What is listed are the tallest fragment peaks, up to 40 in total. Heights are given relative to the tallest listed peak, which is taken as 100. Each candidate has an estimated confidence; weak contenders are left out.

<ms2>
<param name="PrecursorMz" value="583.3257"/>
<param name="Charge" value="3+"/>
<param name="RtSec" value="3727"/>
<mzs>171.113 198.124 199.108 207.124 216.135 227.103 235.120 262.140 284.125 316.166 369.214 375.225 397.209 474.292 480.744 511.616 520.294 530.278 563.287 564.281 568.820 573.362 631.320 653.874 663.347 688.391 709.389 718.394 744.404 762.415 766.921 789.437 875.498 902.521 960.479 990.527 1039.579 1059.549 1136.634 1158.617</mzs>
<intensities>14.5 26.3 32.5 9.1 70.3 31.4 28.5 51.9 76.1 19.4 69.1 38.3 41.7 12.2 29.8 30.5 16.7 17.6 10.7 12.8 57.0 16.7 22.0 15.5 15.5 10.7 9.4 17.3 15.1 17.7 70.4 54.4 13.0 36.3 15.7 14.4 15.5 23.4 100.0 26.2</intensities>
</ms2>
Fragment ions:
m/z 262.14: y2 +DK
m/z 375.23: y3 +L
m/z 474.29: y4 +V
m/z 573.36: y5 +V
m/z 688.39: y6 +D
m/z 789.44: y7 +T
m/z 902.52: y8 +I
m/z 1039.58: y9 +H
m/z 520.29: y9²⁺
m/z 1136.63: y10 +P
m/z 568.82: y10²⁺
m/z 653.87: y12²⁺ +GL
m/z 718.39: y13²⁺ +E
m/z 766.92: y14²⁺ +P
m/z 511.62: y14³⁺
m/z 216.14: b2 +SK
m/z 709.39: b7
m/z 198.12: b2-H2O
m/z 199.11: b2-NH3
m/z 171.11: int(GL)
m/z 207.12: int(PH-CO)
m/z 227.10: int(PE)
m/z 235.12: int(PH)
m/z 284.13: int(PEG)
m/z 397.21: int(PEGL)
m/z 564.28: int(PHITD)
m/z 631.32: int(PEGLPH)
m/z 663.35: int(PHITDV)
Top candidate: SKPEGLPHITDVVLDK
Match confidence: near certain
Mods: none; Chemical formula: C78H130N20O25; Monoisotopic mass: 1746.9516 Da; Bond coverage: 12 of 15; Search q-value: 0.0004; Species: Danio rerio; Specificity: one end was not made by the enzyme

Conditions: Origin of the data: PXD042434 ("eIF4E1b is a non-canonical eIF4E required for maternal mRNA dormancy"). The sample originates from Danio rerio. Proteolytic enzyme: trypsin. Fragmentation method: HCD.